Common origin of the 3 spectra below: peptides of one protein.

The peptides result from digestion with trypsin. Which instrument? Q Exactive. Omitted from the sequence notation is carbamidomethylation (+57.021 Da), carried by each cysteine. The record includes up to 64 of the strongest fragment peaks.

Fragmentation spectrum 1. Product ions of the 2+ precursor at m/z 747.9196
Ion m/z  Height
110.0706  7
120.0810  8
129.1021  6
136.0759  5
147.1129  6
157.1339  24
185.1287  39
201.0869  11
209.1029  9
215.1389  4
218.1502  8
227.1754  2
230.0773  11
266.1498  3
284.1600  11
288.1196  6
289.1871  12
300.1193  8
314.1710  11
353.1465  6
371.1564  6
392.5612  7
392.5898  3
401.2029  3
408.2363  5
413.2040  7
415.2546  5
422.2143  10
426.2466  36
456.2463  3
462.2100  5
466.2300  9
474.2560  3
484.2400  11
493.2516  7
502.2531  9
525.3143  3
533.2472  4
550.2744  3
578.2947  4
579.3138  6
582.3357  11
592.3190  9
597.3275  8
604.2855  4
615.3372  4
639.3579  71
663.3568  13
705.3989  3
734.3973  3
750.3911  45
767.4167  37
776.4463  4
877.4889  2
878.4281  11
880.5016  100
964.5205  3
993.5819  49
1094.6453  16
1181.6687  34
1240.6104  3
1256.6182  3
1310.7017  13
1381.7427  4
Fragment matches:
147.1129	y1 +K
218.1502	y2 +A
289.1871	y3 +A
426.2466	y4 +H
525.3143	y5 +V
582.3357	y6 +G
639.3579	y7 +G
767.4167	y8 +Q
880.5016	y9 +L
993.5819	y10 +L
1181.6687	y12 +ST
1310.7017	y13 +E
1381.7427	y14 +A
185.1287	b2 +IA
314.1710	b3 +E
401.2029	b4 +S
502.2531	b5 +T
615.3372	b6 +L
129.1021	y1-H2O
408.2363	y4-H2O
750.3911	y8-NH3
484.2400	b5-H2O
597.3275	b6-H2O
157.1339	a2
474.2560	a5
201.0869	internal AE
209.1029	internal HA
215.1389	internal TL
227.1754	internal LL
288.1196	internal AES
415.2546	internal STLL
110.0706	imm. H
Ranking: {"IAESTLLQGGVHAAK": 0.99}

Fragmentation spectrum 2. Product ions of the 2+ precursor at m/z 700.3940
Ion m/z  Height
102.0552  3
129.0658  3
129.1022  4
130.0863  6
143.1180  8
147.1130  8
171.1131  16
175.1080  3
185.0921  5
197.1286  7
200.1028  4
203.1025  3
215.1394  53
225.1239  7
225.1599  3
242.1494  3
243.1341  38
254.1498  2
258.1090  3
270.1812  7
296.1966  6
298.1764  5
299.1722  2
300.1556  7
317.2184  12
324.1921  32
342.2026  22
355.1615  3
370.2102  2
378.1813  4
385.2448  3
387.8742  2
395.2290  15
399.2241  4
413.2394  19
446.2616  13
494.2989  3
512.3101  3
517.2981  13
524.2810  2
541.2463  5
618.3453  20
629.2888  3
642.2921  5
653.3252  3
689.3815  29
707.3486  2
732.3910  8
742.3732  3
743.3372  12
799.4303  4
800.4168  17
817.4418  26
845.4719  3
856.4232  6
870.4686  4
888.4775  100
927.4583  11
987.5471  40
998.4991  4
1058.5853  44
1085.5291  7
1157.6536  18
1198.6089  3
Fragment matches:
147.1130	y1 +K
317.2184	y3 +GI
446.2616	y4 +E
517.2981	y5 +A
618.3453	y6 +T
689.3815	y7 +A
817.4418	y8 +Q
888.4775	y9 +A
987.5471	y10 +V
1058.5853	y11 +A
1157.6536	y12 +V
243.1341	b2 +EI
342.2026	b3 +V
413.2394	b4 +A
512.3101	b5 +V
129.1022	y1-H2O
130.0863	y1-NH3
799.4303	y8-H2O
800.4168	y8-NH3
870.4686	y9-H2O
225.1239	b2-H2O
324.1921	b3-H2O
395.2290	b4-H2O
494.2989	b5-H2O
102.0552	a1
215.1394	a2
385.2448	a4
143.1180	internal VA-CO
171.1131	internal VA
200.1028	internal AQ
242.1494	internal AVA
258.1090	internal AEG
270.1812	internal VAV
299.1722	internal VAQ
300.1556	internal EGI
370.2102	internal AVAQ
Ranking: {"EIVAVAQATAEGIK": 0.99}
Probably co-isolated: TTLSAAITTYCAK/2 at m/z 700.86, with b2 203.1025, y3 378.1813, y4 541.2463, y5 642.2921, y6 743.3372, y7 856.4232, y8 927.4583, y9 998.4991, y10 1085.5291, y11 1198.6089

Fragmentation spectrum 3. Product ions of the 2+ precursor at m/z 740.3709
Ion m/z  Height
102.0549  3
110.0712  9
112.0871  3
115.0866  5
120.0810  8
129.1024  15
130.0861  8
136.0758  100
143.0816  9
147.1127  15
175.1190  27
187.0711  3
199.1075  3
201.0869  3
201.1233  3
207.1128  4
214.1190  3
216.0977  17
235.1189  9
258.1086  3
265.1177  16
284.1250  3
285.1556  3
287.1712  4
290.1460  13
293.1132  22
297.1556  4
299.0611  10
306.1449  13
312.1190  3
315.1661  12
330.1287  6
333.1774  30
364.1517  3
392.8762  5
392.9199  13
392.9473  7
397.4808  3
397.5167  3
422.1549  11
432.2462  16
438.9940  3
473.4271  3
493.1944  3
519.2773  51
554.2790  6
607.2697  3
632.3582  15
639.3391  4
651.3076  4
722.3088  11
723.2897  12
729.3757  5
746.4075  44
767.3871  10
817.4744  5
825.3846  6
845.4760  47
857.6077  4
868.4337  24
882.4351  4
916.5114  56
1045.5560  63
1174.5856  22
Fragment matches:
147.1127	y1 +K
333.1774	y3 +GE
432.2462	y4 +V
519.2773	y5 +S
632.3582	y6 +I
746.4075	y7 +N
845.4760	y8 +V
916.5114	y9 +A
1045.5560	y10 +E
1174.5856	y11 +E
143.0816	b2 +AA
306.1449	b3 +Y
129.1024	y1-H2O
130.0861	y1-NH3
315.1661	y3-H2O
729.3757	y7-NH3
115.0866	a2
187.0711	internal GE
201.0869	internal EA
201.1233	internal IS
214.1190	internal VN
265.1177	internal YE-CO
285.1556	internal AVN
293.1132	internal YE
312.1190	internal EEA-H2O
330.1287	internal EEA
364.1517	internal AYE
422.1549	internal YEE
493.1944	internal AYEE
102.0549	imm. E
136.0758	imm. Y
Ranking: {"AAYEEAVNISVGEK": 0.99}

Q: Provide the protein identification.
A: Paraslipin (FUT82_15250, A0A0B7GXI6, Treponema phagedenis).

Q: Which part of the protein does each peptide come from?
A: AAYEEAVNISVGEK (212-225), EIVAVAQATAEGIK (238-251), IAESTLLQGGVHAAK (253-267).

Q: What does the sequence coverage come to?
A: 43 of its 315 residues (14%).